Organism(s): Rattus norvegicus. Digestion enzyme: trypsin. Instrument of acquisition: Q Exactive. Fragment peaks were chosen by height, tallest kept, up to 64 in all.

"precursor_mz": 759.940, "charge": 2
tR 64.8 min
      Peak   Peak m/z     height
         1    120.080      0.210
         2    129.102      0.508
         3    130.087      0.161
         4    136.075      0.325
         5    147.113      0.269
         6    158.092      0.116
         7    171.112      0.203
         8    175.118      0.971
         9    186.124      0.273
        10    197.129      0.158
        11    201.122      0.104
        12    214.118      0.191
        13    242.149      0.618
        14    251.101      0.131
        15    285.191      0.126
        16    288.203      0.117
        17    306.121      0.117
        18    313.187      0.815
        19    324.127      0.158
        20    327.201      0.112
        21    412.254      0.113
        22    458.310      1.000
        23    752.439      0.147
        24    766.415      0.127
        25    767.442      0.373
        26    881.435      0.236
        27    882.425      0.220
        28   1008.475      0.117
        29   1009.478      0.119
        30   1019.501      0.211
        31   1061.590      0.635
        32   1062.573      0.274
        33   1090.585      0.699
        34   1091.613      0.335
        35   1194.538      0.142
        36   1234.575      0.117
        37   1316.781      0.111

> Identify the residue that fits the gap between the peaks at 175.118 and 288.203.
The difference is 113.085, which corresponds to leucine or isoleucine (L/I), residue mass 113.084.

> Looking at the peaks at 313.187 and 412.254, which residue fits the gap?
The distance between the peaks is 99.067, which fits the residue mass of valine (V), 99.068.

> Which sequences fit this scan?
AAVAVPSRPPDAVLR
Confidence: almost certain

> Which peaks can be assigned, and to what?
158.092 y1-NH3, 171.112 internal AV, 175.118 y1, 197.129 internal VP, 242.149 b3, 285.191 a4, 288.203 y2, 313.187 b4, 412.254 b5, 458.310 y4, 752.439 b8, 767.442 y7, 1061.590 b11, 1090.585 y10-NH3

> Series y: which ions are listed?
y1, y2, y4 and y7.

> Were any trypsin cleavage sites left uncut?
The peptide contains none.

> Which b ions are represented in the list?
b3, b4, b5, b8 and b11.